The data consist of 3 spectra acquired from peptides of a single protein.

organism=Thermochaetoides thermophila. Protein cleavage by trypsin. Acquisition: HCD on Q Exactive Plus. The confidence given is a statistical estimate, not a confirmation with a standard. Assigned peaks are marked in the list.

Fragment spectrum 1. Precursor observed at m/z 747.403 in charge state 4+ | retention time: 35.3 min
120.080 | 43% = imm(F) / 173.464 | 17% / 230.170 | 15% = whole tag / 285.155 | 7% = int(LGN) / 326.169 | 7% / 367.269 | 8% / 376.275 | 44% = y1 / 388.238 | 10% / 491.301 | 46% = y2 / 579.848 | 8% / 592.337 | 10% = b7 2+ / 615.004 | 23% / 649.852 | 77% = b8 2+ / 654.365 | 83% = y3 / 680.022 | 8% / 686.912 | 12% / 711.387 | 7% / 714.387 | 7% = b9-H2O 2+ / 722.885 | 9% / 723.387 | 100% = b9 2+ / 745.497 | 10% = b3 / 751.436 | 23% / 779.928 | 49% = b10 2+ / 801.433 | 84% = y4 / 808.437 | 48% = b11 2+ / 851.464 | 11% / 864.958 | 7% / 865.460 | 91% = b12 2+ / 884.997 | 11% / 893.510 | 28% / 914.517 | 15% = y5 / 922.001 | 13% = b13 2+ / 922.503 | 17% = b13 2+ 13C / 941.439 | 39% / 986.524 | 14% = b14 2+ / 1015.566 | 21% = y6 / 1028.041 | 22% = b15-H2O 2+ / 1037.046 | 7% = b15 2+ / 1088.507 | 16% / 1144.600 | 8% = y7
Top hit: (+229.16)-K(+229.16)GTPPEDDFLGNLETLFYDK(+229.16) (99%)

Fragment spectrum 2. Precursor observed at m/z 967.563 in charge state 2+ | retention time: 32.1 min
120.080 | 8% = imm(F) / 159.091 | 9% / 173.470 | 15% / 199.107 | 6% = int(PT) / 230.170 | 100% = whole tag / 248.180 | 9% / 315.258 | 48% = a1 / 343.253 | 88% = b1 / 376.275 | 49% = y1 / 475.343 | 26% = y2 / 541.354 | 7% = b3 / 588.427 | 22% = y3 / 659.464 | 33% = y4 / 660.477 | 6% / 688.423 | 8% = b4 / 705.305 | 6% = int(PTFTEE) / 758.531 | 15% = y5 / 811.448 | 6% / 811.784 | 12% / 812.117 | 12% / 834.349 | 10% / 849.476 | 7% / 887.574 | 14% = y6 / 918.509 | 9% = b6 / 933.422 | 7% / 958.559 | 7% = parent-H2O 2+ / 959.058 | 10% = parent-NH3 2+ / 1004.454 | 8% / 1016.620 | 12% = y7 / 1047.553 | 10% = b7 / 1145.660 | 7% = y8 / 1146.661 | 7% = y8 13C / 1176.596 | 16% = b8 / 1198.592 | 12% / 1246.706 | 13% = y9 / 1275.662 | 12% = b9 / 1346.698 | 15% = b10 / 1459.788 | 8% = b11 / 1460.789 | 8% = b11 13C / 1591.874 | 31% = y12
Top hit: (+229.16)-LPTFTEEEVALVK(+229.16) (99%)

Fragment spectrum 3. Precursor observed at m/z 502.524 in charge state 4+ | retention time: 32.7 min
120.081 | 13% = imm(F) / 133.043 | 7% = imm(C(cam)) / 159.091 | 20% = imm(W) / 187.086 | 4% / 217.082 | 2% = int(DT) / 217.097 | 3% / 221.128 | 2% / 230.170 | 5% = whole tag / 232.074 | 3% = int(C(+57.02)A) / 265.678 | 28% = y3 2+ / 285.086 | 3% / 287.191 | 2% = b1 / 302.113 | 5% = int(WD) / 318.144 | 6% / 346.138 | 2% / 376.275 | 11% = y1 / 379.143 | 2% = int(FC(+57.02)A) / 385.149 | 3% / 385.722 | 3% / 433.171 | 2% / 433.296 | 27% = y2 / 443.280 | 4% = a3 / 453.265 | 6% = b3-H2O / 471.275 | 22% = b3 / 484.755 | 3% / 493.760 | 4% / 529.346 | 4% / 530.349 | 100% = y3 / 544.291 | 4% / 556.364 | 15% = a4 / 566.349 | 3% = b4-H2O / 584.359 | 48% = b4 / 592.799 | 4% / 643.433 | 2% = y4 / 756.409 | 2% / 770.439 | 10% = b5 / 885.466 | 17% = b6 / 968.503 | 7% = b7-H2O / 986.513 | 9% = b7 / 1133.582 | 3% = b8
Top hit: (+229.16)-GPSIWDTFC(+57.02)AIPGK(+229.16) (99%)

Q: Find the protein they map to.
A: beta-glucosidase (CTHT_0070390, G0SHK8, Chaetomium thermophilum).

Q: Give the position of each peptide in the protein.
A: GPSIWDTFCAIPGK (28-41), LPTFTEEEVALVK (285-297), KGTPPEDDFLGNLETLFYDK (317-336).

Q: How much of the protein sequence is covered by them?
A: A total of 47 of 500 residues (9%).